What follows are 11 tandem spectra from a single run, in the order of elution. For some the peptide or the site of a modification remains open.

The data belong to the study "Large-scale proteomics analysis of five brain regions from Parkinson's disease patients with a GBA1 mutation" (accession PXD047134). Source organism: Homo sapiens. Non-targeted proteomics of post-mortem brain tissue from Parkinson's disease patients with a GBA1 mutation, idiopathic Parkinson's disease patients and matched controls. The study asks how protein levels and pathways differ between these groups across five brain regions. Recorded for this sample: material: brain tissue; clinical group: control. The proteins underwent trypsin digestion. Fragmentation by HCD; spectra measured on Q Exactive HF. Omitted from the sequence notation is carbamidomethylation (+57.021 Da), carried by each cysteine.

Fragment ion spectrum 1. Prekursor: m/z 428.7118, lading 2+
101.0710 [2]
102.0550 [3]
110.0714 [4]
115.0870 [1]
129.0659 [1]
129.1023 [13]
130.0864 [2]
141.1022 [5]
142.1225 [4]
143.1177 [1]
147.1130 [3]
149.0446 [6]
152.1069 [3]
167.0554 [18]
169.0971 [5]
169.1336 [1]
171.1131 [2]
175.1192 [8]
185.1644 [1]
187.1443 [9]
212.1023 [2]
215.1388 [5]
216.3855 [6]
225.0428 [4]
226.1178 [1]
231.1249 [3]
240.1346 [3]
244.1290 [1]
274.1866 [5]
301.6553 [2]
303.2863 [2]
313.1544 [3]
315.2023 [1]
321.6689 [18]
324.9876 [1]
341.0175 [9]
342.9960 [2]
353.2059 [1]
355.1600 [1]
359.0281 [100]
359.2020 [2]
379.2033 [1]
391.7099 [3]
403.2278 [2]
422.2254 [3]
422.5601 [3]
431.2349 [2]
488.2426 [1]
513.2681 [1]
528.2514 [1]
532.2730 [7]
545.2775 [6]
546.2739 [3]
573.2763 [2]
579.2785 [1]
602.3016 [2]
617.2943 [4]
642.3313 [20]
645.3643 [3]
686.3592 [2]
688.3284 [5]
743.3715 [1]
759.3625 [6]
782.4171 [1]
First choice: PAAEEPSR (confidence 90%)
Modifications: none | Chemical formula: C35H57N11O14 | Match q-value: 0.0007 | From protein: Microtubule-associated protein 1B (MAP1B, P46821) | Organism: Homo sapiens | Residues the ladder does not order: P6-S7
Marked peaks:
- 175.1192: y1
- 359.2020: y3
- 488.2426: y4
- 617.2943: y5
- 688.3284: y6
- 759.3625: y7
- 169.0971: b2
- 240.1346: b3
- 141.1022: a2
- 102.0550: immonium E

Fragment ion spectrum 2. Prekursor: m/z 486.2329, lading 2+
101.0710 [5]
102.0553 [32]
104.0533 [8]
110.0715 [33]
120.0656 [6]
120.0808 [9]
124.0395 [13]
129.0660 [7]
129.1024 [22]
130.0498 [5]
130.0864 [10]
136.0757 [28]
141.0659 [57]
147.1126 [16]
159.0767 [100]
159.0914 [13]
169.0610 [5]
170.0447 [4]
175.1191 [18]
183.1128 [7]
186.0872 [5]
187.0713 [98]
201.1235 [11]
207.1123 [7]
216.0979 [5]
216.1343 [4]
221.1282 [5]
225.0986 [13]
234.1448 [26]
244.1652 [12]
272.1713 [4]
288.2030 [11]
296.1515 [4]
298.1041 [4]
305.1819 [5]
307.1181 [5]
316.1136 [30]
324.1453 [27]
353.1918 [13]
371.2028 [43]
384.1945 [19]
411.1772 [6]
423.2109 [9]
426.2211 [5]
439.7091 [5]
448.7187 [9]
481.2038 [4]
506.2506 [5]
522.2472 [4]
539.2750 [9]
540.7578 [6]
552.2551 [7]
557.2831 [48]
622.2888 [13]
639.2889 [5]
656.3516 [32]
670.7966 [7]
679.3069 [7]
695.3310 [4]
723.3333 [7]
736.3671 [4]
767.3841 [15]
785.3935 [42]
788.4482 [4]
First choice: GEEVWHSK (confidence 99%)
Modifications: none | Chemical formula: C43H62N12O14 | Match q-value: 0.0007 | From protein: Neural cell adhesion molecule 1 (NCAM1, P13591) | Organism: Homo sapiens | Residues the ladder does not order: G1-E2
Marked peaks:
- 147.1126: y1
- 234.1448: y2
- 371.2028: y3
- 557.2831: y4
- 656.3516: y5
- 785.3935: y6
- 187.0713: b2
- 316.1136: b3
- 129.1024: y1-H2O
- 130.0864: y1-NH3
- 216.1343: y2-H2O
- 353.1918: y3-H2O
- 539.2750: y4-H2O
- 767.3841: y6-H2O
- 384.1945: y6-H2O^2
- 448.7187: y7-H2O^2
- 169.0610: b2-H2O
- 298.1041: b3-H2O
- 159.0767: a2
- 225.0986: int HS
- 296.1515: int WH-CO
- 324.1453: int WH
- 411.1772: int WHS
- 423.2109: int VWH
- 552.2551: int EVWH
- 102.0553: immonium E
- 110.0715: immonium H
- 159.0914: immonium W

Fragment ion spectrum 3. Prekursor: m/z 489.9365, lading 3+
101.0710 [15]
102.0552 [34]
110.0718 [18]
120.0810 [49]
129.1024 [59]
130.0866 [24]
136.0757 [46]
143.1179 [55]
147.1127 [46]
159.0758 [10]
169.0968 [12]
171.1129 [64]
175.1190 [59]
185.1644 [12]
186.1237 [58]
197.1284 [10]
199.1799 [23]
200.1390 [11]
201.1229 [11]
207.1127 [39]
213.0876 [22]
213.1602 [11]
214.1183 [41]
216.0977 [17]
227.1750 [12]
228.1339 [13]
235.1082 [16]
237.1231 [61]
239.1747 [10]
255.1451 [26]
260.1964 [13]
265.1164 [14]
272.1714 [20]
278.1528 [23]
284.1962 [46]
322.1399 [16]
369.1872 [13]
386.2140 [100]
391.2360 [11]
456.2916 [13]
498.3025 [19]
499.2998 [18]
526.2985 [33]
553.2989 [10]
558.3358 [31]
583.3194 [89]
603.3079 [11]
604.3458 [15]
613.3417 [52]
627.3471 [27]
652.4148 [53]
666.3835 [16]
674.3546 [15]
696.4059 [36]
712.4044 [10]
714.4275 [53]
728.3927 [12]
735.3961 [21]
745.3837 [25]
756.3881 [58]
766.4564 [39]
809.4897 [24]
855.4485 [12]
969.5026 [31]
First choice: RLVEEEVNIPNR (confidence 98%)
Modifications: none | Chemical formula: C62H106N20O21 | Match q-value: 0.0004 | From protein: Methionine adenosyltransferase 2 subunit beta (MAT2B, Q9NZL9) | Organism: Homo sapiens | Residues the ladder does not order: R1-E4, P10-N11
Marked peaks:
- 175.1190: y1
- 386.2140: y3
- 499.2998: y4
- 613.3417: y5
- 712.4044: y6
- 498.3025: b4
- 627.3471: b5
- 756.3881: b6
- 855.4485: b7
- 969.5026: b8
- 369.1872: y3-NH3
- 728.3927: a6
- 102.0552: immonium E

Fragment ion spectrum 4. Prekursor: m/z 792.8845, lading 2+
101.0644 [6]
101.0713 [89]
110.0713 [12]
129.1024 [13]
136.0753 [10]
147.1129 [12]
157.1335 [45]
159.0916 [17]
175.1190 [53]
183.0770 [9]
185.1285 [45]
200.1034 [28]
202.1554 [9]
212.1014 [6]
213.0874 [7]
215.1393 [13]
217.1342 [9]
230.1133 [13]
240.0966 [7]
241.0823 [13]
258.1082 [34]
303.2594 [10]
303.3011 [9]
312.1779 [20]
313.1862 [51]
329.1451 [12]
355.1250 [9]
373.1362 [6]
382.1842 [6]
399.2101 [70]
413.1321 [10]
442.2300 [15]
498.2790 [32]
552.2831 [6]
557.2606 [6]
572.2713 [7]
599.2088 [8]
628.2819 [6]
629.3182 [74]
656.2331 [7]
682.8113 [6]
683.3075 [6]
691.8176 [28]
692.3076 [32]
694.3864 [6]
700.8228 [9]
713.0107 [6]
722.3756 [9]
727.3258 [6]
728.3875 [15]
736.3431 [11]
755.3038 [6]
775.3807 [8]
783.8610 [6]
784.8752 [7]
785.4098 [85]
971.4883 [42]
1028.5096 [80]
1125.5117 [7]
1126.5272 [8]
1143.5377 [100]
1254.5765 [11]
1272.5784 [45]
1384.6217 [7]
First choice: LAQEN[Deamidated]GWGVMVSHR (confidence 99%)
Modifications: deamidation on N5 | Chemical formula: C68H105N21O21S | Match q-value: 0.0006 | From protein: Gamma-enolase (ENO2, P09104) | Organism: Homo sapiens | Residues the ladder does not order: none
Marked peaks:
- 175.1190: y1
- 312.1779: y2
- 399.2101: y3
- 498.2790: y4
- 629.3182: y5
- 728.3875: y6
- 785.4098: y7
- 971.4883: y8
- 1028.5096: y9
- 1143.5377: y10
- 572.2713: y10^2
- 1272.5784: y11
- 700.8228: y12^2
- 736.3431: y13^2
- 185.1285: b2
- 313.1862: b3
- 442.2300: b4
- 557.2606: b5
- 382.1842: y3-NH3
- 1254.5765: y11-H2O
- 628.2819: y11-NH3^2
- 691.8176: y12-H2O^2
- 692.3076: y12-NH3^2
- 157.1335: a2
- 200.1034: int AQ
- 230.1133: int QE-CO
- 240.0966: int QE-H2O
- 258.1082: int QE
- 329.1451: int AQE
- 355.1250: int QEN[Deamidated]-H2O
- 373.1362: int QEN[Deamidated]
- 101.0713: immonium Q
- 110.0713: immonium H
- 159.0916: immonium W

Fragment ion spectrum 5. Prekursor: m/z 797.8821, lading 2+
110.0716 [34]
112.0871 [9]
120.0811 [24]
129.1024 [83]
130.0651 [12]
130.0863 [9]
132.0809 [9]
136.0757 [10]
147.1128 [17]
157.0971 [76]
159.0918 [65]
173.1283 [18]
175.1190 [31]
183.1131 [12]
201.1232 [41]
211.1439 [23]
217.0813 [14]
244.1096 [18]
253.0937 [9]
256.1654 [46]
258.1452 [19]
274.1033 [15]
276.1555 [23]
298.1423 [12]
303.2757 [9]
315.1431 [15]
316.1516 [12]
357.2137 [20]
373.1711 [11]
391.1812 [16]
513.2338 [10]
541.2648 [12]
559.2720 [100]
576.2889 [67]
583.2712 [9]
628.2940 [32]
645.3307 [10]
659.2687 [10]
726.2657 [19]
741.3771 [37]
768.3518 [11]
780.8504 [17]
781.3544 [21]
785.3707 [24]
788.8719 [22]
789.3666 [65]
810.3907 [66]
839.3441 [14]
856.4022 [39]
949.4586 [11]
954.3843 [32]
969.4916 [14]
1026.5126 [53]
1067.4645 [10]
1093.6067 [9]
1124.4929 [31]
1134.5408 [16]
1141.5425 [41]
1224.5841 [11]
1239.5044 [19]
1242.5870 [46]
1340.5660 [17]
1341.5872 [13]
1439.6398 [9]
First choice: WGAEGQRPGFGYGGR (confidence 75%)
Marked peaks:
- 175.1190: y1
- 810.3907: y8
- 576.2889: y11^2
- 244.1096: b2
- 315.1431: b3
- 785.3707: b7
- 949.4586: y9-NH3
- 1134.5408: y11-NH3
- 788.8719: parent-H2O^2
- 789.3666: parent-NH3^2
- 112.0871: immonium R-NH3
- 120.0811: immonium F
- 136.0757: immonium Y
- 159.0918: immonium W

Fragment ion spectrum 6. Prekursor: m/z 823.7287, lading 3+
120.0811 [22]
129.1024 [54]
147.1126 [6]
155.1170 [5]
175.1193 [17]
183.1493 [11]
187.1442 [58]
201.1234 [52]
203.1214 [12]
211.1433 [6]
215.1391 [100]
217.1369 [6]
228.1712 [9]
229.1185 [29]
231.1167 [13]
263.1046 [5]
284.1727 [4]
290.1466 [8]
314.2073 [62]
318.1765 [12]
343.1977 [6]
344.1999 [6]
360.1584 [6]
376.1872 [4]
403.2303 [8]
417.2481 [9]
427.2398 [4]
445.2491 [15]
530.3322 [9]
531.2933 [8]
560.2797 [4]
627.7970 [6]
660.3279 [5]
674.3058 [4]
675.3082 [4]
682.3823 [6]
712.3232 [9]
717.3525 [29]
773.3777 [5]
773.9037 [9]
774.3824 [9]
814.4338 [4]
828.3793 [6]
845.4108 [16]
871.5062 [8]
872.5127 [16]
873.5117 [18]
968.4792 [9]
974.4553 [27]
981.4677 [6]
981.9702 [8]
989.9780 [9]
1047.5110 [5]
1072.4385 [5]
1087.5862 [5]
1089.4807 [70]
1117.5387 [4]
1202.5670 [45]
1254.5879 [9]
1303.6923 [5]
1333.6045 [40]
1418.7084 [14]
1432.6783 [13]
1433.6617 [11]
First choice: DLFDPIIEDR[Deamidated]HGGYKPSDEHK (confidence 40%)
Marked peaks:
- 147.1126: y1
- 284.1727: y2
- 712.3232: y6
- 1117.5387: y10
- 1254.5879: y11
- 627.7970: y11^2
- 828.3793: y14^2
- 989.9780: y17^2
- 1047.5110: y18^2
- 229.1185: b2
- 376.1872: b3
- 814.4338: b7
- 129.1024: y1-H2O
- 981.4677: y17-NH3^2
- 201.1234: a2
- 120.0811: immonium F
- 981.9702: y17-NH3^2 M+1

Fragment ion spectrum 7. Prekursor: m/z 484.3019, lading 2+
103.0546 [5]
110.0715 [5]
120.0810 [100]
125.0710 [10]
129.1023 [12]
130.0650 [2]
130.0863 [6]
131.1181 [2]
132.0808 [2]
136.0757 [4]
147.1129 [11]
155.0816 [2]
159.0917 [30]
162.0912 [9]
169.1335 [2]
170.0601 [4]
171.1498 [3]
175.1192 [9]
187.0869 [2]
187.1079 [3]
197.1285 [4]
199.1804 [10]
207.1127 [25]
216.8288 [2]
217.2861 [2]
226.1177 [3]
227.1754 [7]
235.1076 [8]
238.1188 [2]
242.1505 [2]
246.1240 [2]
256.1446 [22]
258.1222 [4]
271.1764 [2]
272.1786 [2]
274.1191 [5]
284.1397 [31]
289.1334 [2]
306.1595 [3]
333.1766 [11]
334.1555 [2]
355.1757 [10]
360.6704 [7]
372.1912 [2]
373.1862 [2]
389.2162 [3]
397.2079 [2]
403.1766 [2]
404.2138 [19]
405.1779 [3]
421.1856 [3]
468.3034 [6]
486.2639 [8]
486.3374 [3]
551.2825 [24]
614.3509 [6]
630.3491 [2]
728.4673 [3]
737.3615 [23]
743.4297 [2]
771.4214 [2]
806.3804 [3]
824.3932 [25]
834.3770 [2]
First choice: KPKPIADAK (confidence 45%)
Marked peaks:
- 147.1129: y1
- 333.1766: y3
- 404.2138: y4
- 614.3509: y6
- 129.1023: y1-H2O
- 130.0863: y1-NH3

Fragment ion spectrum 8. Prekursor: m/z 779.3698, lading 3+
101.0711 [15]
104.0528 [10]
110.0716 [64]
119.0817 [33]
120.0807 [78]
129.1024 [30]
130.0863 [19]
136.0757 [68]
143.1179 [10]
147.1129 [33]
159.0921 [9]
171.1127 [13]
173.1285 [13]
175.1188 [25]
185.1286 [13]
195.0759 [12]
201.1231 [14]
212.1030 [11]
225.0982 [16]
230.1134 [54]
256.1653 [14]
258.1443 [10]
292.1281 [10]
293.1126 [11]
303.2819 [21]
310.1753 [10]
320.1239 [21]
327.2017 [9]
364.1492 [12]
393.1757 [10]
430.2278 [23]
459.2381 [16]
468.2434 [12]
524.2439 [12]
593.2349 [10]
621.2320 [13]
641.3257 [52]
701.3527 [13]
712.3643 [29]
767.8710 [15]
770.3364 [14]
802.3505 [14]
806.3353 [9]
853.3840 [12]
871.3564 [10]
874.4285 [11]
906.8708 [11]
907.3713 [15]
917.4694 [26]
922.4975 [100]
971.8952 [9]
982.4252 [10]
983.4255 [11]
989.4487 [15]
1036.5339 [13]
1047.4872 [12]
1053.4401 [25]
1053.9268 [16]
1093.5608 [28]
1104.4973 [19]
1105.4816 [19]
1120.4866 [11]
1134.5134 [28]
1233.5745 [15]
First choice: VAMSHFEPN[Deamidated]EYIHYDLLEK (confidence 55%)
Marked peaks:
- 147.1129: y1
- 917.4694: y7
- 459.2381: y7^2
- 767.8710: y12^2
- 171.1127: b2
- 802.3505: b7
- 129.1024: y1-H2O
- 130.0863: y1-NH3
- 258.1443: y2-H2O
- 770.3364: b13-NH3^2
- 143.1179: a2
- 104.0528: immonium M
- 110.0716: immonium H
- 120.0807: immonium F
- 136.0757: immonium Y

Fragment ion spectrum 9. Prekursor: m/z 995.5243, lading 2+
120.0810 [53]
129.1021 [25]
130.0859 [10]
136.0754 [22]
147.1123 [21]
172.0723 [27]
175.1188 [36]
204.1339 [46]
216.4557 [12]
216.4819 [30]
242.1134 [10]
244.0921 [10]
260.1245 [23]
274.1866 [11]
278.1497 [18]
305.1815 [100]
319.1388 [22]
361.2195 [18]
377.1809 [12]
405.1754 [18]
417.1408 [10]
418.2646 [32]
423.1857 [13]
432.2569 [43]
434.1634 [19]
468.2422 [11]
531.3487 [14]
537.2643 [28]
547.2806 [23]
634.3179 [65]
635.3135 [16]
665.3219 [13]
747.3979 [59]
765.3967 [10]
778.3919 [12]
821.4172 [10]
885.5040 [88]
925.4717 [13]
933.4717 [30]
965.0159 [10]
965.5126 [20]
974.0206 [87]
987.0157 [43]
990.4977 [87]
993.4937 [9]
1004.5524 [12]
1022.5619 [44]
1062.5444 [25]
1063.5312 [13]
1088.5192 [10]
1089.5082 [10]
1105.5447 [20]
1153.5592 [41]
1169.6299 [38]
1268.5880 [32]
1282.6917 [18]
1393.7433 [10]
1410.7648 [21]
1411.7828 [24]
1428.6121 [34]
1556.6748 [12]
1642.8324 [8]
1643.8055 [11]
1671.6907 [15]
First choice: TGTYR[Deamidated]QLFHPEQLITGK (confidence 99%)
Modifications: citrullination on R5 | Chemical formula: C90H140N24O27 | Residues the ladder does not order: T1-T3, Q6-L7, P10-Q12
Marked peaks:
- 147.1123: y1
- 204.1339: y2
- 305.1815: y3
- 418.2646: y4
- 531.3487: y5
- 885.5040: y8
- 1022.5619: y9
- 1169.6299: y10
- 1410.7648: y12
- 260.1245: b3
- 423.1857: b4
- 821.4172: b7
- 1105.5447: b9
- 129.1021: y1-H2O
- 130.0859: y1-NH3
- 1004.5524: y9-H2O
- 1393.7433: y12-NH3
- 242.1134: b3-H2O
- 405.1754: b4-H2O
- 1088.5192: b9-NH3
- 987.0157: parent-NH3^2
- 468.2422: int PEQL
- 120.0810: immonium F
- 136.0754: immonium Y

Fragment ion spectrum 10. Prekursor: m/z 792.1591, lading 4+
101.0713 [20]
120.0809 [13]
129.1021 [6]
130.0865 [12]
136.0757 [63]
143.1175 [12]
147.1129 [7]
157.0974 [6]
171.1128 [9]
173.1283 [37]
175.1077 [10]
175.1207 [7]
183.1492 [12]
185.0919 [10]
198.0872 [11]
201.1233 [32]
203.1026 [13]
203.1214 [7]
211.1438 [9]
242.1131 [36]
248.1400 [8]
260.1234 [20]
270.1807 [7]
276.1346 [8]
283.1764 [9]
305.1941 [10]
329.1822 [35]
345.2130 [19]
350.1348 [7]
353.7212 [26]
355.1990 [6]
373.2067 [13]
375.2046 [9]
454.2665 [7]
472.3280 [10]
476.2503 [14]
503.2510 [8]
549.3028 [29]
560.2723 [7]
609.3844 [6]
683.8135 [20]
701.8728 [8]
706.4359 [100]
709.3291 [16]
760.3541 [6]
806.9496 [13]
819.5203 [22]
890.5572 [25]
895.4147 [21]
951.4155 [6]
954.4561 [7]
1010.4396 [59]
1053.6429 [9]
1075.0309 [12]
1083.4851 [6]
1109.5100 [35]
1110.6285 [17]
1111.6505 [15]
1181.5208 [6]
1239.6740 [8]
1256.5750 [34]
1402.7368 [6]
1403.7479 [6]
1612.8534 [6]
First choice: no confident match

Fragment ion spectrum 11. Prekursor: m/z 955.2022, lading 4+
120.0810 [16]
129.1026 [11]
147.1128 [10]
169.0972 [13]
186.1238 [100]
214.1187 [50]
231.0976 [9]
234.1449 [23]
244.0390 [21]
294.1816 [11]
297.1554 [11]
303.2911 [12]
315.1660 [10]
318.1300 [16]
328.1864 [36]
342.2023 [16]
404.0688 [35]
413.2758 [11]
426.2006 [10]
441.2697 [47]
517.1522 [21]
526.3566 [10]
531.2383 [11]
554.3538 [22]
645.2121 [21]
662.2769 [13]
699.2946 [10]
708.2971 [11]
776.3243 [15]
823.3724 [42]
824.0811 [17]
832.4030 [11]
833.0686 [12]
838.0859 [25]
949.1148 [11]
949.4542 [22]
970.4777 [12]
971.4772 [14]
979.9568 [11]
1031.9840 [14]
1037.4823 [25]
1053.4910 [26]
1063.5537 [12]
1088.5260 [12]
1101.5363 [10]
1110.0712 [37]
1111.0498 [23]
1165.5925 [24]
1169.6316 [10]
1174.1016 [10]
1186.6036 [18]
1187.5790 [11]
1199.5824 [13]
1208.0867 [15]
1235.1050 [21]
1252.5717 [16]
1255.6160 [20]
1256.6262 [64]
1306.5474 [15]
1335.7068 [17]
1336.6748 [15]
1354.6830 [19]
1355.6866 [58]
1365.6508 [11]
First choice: NVTESPSFSAGDNPPVLFSSDFR[Deamidated]ISGAPEKYESER (confidence 35%)
Marked peaks:
- 1037.4823: y8
- 1252.5717: y11
- 1365.6508: y12
- 979.9568: y17^2
- 1053.4910: y18^2
- 1208.0867: y21^2
- 1256.6262: y22^2
- 838.0859: y22^3
- 214.1187: b2
- 315.1660: b3
- 531.2383: b5
- 1306.5474: b13
- 1101.5363: y19-NH3^2
- 1199.5824: y21-NH3^2
- 297.1554: b3-H2O
- 426.2006: b4-H2O
- 186.1238: a2
- 294.1816: int PPV
- 318.1300: int TES
- 120.0810: immonium F